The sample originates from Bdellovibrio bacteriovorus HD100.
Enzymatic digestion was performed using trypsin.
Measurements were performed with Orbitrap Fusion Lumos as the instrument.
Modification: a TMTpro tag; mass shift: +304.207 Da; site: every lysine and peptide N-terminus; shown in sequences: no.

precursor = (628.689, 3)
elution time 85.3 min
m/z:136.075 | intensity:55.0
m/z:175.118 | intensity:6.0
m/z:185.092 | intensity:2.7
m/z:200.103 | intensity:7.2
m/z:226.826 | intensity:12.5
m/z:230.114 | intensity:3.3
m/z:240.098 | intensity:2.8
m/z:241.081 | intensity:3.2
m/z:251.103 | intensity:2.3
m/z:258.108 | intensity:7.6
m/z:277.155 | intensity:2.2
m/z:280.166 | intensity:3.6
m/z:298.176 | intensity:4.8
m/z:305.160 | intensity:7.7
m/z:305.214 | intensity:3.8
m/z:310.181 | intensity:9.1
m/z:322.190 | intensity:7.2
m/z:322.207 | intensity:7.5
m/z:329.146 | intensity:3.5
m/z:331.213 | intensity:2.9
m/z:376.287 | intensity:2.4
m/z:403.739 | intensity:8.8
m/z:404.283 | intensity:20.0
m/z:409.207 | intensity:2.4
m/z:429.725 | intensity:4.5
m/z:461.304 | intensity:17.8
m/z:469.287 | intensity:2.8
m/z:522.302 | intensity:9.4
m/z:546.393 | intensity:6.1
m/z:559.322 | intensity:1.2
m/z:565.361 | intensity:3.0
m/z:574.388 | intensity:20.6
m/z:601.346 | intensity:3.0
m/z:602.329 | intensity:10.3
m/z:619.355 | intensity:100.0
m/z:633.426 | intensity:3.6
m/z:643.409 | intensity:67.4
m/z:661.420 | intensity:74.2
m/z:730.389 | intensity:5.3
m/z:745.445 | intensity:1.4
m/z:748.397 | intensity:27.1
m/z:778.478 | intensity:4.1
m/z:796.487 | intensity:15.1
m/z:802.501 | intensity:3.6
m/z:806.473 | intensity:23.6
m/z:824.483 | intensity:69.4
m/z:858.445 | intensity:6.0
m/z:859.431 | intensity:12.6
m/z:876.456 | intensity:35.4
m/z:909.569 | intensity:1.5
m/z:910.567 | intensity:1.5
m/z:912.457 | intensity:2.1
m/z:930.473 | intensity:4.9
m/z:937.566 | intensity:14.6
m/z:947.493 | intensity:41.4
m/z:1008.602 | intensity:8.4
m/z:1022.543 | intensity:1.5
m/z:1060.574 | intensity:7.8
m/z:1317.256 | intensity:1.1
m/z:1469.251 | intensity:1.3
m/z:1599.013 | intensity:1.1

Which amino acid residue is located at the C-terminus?
Arginine (R)

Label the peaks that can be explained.
- y5, 619.36
- b4, 661.42
- b5, 824.48
- b4-H2O, 643.41
- imm Y, 136.08
- y8, 947.49
- y7, 876.46
- y6, 748.40
- b5-H2O, 806.47
- b3, 574.39
- b1, 404.28
- b2, 461.30
- a5, 796.49
- b6, 937.57
- y7-NH3, 859.43
- y5-NH3, 602.33
- y4, 522.30
- y5(2+), 310.18
- b7, 1008.60
- y9, 1060.57
- y2-NH3, 305.16
- internal-QE, 258.11
- internal-AQ, 200.10
- y2, 322.19
- a3, 546.39
- y7-H2O, 858.45
- y1, 175.12
- y6-H2O, 730.39
- y8-NH3, 930.47
- internal-PSI, 298.18
- y7-H2O(2+), 429.73
- tag ion, 305.21
- a4, 633.43
- internal-PSI-H2O, 280.17
- internal-AQE, 329.15
- internal-QE-CO, 230.11
- y5-H2O, 601.35
- internal-QE-H2O, 240.10
- internal-PS, 185.09
- a1, 376.29
- internal-SY, 251.10
- internal-YL, 277.16
- a6 isotope, 910.57
- a6, 909.57

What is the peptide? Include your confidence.
* VGLSYLAQEPSIFR (0.99)

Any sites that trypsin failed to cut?
None were missed.

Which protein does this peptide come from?
ABC-type nitrate transporter, ATPase component (nrtD, Q6MPL0), residues 78 to 91.

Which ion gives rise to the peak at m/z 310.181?
At m/z 310.181 the ion is y5(2+), which denotes the last 5 residues (PSIFR), charge 2+.

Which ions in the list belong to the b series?
b1, b2, b3, b4, b5, b6 and b7.